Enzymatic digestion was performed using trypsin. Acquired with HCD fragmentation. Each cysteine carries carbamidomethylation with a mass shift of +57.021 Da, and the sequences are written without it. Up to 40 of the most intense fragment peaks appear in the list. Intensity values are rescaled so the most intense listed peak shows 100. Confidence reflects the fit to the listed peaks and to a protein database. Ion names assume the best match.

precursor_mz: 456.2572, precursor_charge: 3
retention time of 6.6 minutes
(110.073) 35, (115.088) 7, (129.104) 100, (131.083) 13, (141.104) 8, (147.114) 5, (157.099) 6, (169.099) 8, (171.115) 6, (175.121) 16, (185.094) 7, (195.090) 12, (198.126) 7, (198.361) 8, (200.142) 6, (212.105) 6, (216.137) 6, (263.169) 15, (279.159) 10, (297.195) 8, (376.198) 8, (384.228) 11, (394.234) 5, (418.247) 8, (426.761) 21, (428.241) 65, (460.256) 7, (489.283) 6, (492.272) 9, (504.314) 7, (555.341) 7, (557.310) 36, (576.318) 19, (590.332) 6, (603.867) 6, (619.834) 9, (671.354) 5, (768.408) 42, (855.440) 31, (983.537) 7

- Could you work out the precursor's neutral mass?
  Neutral mass = 3 × (m/z − 1.00728) = 1365.750 Da.

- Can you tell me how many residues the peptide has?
  The peptide has 13 residues.

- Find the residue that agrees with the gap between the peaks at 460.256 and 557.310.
  The residue mass of proline (P) is 97.053, which matches the gap of 97.054.

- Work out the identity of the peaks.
  y1 +R 175.121
y4 +STP 460.256
y5 +P 557.310
y5++ 279.159
y6 +N 671.354
y7 +P 768.408
y8 +S 855.440
y9 +K 983.537
y9++ 492.272
y11++ +PA 576.318
y12++ +S 619.834
b2 +KS 216.137
b3++ +P 157.099
b4 +A 384.228
y7-NH3++ 376.198
b2-H2O 198.126
PAK internal 297.195

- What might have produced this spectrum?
    KSPAKSPNPSTPR (confident)

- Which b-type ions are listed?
  b2, b3 and b4.